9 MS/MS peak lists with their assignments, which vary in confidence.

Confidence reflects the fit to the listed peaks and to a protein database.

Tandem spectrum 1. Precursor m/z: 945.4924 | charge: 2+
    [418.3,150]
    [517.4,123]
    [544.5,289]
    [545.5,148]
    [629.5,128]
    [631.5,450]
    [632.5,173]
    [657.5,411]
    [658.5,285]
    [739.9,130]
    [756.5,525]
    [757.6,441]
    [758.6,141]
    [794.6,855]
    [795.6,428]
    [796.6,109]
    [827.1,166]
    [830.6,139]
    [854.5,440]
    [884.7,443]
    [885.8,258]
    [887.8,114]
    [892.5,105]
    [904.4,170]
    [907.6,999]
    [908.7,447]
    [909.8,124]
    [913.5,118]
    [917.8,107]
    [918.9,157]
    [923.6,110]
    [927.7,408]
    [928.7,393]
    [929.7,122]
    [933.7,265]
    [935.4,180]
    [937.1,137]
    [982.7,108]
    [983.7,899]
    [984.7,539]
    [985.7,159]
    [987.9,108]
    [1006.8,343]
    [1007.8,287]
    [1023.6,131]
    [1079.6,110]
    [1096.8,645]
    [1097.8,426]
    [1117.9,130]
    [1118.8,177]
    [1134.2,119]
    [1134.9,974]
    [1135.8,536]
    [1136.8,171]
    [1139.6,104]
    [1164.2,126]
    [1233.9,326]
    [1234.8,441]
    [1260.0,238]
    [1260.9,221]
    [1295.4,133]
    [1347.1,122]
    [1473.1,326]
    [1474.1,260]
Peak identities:
  756.5 b6
Rank 1: DHYRALAASFGRAGELR
Match probability: 0.55
Next best: something unlisted (prob. 0.45)

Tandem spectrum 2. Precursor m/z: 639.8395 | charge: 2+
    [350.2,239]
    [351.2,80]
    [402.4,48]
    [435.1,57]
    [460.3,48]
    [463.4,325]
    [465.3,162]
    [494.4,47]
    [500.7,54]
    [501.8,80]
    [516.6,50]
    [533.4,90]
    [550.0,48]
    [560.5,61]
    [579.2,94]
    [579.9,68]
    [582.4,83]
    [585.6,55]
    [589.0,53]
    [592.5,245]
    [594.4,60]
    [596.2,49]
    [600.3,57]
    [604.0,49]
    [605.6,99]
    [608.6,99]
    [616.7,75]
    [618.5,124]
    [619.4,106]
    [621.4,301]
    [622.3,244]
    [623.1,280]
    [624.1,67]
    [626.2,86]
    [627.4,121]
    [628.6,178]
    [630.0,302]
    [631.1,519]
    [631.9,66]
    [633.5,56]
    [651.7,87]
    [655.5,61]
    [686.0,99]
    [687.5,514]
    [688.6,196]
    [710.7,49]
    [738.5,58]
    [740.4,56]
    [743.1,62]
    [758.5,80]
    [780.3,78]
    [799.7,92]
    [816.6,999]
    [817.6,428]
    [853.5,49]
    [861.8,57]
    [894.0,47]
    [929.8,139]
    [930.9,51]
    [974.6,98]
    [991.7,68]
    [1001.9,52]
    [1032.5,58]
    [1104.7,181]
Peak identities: none
Rank 1: no peptide assigned

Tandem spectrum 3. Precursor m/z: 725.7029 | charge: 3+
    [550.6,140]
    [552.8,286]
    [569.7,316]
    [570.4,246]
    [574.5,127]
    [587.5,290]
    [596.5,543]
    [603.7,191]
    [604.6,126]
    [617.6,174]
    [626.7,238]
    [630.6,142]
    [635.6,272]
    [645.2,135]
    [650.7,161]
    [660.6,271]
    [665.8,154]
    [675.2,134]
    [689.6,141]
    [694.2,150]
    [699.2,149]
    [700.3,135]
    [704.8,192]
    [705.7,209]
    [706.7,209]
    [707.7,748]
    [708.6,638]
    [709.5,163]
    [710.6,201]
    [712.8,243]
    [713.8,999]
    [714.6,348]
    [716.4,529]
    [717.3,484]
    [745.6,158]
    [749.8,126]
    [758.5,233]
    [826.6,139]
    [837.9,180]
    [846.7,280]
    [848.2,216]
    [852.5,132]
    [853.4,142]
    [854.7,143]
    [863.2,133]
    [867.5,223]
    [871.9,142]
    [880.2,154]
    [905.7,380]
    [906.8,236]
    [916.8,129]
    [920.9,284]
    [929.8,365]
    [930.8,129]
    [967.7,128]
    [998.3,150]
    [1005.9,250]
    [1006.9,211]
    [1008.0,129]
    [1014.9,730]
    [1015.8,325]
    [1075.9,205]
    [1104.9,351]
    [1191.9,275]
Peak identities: none
Rank 1: unidentified

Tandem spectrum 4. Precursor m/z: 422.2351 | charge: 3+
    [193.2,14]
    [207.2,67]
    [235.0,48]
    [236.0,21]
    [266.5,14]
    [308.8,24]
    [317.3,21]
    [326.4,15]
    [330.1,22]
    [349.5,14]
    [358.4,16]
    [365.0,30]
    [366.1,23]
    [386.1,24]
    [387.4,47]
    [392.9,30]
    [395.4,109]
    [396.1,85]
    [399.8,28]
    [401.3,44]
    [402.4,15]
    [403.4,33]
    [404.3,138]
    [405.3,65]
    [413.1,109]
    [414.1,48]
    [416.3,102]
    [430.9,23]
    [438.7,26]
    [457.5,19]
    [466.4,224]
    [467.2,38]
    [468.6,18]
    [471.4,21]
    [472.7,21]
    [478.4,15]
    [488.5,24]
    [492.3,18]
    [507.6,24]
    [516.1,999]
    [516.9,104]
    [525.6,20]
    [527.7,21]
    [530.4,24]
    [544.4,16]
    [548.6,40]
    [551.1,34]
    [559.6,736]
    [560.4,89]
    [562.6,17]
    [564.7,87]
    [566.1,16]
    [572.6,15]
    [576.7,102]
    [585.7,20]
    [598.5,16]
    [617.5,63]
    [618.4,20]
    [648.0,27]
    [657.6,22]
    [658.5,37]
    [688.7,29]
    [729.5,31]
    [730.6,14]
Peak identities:
  207.2 a2
  235.0 b2
  416.3 y3
  430.9 y7 2+
  466.4 y8 2+
  516.1 y9 2+
  559.6 y10 2+
Rank 1: FSVASIEDLRK
Match probability: 0.85
Next best: something unlisted (prob. 0.15)
Formula: C56H93N15O18; Order not shown by the fragments: S5-D8, L9-K11

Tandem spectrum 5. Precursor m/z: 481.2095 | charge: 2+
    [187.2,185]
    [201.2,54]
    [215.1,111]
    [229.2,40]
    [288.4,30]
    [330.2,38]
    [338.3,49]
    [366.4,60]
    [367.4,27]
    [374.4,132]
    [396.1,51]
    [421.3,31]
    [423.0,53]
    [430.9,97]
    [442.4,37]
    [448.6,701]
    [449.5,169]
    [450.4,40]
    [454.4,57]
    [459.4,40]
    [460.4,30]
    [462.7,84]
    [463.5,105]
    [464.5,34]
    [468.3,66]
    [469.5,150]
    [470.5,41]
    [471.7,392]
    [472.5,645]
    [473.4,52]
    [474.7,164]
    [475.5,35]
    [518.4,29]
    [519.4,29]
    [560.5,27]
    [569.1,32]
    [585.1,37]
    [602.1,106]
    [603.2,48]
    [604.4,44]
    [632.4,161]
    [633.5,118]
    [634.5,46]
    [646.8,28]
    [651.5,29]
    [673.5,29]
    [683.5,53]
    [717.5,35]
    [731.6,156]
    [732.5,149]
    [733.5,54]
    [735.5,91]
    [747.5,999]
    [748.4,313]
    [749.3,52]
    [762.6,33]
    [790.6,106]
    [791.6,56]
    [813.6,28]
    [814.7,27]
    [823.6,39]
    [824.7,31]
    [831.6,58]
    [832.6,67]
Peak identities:
  187.2 a2
  215.1 b2
  330.2 b3
  338.3 y2
  374.4 y5 2+
  430.9 y6 2+
  459.4 b4-H2O
  472.5 precursor-H2O 2+
  632.4 y4
  747.5 y5
  748.4 y5 iso1
Rank 1: TLDM(ox)M(ox)YR
Match probability: 0.35
Next best: something unlisted (prob. 0.65)

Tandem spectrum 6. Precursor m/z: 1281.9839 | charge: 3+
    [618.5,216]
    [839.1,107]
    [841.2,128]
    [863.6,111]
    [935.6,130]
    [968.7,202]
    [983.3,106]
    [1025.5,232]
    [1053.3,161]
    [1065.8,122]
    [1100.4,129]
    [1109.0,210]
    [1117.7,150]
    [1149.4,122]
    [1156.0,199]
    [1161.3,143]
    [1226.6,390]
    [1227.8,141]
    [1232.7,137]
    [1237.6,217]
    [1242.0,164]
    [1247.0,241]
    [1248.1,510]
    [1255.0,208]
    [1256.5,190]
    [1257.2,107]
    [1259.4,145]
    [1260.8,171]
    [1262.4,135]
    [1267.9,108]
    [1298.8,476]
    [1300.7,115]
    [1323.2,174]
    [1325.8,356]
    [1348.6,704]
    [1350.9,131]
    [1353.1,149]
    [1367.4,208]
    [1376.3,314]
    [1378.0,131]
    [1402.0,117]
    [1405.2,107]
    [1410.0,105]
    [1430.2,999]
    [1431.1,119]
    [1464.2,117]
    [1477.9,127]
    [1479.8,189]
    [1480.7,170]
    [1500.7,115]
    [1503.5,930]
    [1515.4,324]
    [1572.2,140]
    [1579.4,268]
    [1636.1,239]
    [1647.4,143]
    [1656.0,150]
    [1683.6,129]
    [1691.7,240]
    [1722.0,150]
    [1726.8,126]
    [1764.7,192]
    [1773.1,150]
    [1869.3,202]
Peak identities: none
Rank 1: unknown

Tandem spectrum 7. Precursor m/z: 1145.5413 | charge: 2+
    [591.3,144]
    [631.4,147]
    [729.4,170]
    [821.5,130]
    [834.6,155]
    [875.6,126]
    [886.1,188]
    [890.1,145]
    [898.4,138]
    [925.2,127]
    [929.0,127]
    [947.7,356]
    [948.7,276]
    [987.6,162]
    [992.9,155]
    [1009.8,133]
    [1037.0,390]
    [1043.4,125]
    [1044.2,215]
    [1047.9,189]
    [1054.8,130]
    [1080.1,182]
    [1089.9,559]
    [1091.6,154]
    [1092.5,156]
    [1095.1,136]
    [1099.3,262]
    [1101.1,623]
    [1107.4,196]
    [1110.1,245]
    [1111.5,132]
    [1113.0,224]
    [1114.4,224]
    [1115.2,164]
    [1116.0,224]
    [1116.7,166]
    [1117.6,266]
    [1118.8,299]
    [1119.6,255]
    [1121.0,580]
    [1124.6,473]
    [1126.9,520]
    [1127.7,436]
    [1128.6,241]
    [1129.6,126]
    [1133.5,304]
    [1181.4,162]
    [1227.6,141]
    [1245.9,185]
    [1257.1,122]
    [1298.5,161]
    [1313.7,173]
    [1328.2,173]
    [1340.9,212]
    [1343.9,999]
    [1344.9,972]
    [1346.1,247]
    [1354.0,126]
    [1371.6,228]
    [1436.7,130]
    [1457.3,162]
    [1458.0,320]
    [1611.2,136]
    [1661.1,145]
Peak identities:
  591.3 b5
  631.4 y6
  834.6 b7
  875.6 y8
  947.7 b8
  948.7 b8 iso1
  987.6 y9-NH3
  1110.1 y19 2+
  1116.7 y10-NH3
  1133.5 y10
  1343.9 y12
  1344.9 y12 iso1
Rank 1: AFKEDQDIPIEEEDANAVEK
Match probability: 0.90
Formula: C98H152N24O39; Order not shown by the fragments: F2-D5, Q6-D7, P9-I10, E13-D14, A15-K20

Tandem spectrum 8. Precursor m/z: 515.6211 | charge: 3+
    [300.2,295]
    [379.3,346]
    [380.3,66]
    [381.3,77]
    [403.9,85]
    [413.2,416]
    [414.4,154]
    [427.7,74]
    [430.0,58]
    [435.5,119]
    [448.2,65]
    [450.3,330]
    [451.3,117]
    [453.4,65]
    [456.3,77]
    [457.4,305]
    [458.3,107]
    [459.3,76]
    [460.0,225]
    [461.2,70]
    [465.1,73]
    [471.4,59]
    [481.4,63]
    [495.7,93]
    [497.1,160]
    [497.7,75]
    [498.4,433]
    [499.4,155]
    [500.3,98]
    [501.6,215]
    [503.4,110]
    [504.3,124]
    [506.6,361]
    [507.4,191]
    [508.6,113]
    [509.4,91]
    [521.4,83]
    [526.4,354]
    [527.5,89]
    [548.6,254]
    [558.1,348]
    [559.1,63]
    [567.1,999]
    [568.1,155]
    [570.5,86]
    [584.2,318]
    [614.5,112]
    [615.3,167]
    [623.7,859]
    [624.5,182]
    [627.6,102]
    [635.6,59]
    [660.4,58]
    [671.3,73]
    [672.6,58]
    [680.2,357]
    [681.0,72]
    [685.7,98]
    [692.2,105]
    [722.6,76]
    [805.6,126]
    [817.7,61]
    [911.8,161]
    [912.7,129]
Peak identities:
  300.2 b3
  379.3 y3
  380.3 y3 iso1
  413.2 b4
  414.4 b4 iso1
  450.3 y4
  451.3 y4 iso1
  456.3 b9 2+
  460.0 y9 2+
  521.4 y5
  526.4 b5
  527.5 b5 iso1
  548.6 b11 2+
  567.1 y11 2+
  584.2 b12 2+
  623.7 y12 2+
  627.6 b6
  680.2 y13 2+
  722.6 b7-H2O
  805.6 y8
  911.8 b9
Rank 1: DALLITINGIAAGM(ox)R
Match probability: 0.99
Formula: C66H117N19O21S; Order not shown by the fragments: D1-A2, N8-G9, G13-R15

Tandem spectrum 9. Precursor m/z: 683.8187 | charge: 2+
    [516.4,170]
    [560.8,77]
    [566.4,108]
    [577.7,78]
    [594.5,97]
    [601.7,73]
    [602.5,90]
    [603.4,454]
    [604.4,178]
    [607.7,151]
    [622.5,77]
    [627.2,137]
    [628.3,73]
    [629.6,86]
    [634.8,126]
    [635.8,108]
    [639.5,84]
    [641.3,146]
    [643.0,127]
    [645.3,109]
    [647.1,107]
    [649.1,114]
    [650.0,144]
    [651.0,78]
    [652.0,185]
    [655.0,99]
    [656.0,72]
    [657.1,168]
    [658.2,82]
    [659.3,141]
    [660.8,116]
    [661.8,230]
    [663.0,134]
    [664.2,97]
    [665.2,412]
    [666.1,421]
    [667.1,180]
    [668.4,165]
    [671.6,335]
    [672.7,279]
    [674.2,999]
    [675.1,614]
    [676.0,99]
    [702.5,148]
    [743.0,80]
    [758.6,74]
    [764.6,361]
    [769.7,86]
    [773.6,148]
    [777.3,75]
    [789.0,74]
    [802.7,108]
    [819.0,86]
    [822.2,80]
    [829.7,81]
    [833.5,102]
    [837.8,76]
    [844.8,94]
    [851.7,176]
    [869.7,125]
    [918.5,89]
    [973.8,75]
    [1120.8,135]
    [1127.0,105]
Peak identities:
  516.4 y4
  566.4 a5
  594.5 b5
  603.4 y5
  604.4 y5 iso1
  665.2 b6
  702.5 y6
  764.6 b7
  773.6 y7
  833.5 b8-H2O
  851.7 b8
  973.8 y9
  1120.8 y10
Rank 1: M(ox)VFEAAVSPDER
Match probability: 0.99
Formula: C58H91N15O21S; Taxon: Selaginella moellendorffii; Order not shown by the fragments: M1-V2, E4-A5, P9-R12

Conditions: The analysed material came from Selaginella moellendorffii. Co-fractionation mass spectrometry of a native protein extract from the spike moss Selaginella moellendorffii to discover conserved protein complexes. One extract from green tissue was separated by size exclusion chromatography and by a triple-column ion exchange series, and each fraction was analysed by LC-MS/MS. The proteins underwent trypsin digestion. The instrument in this experiment was Orbitrap Fusion Lumos. Low-resolution MS/MS; allow 0.5 m/z on fragment masses.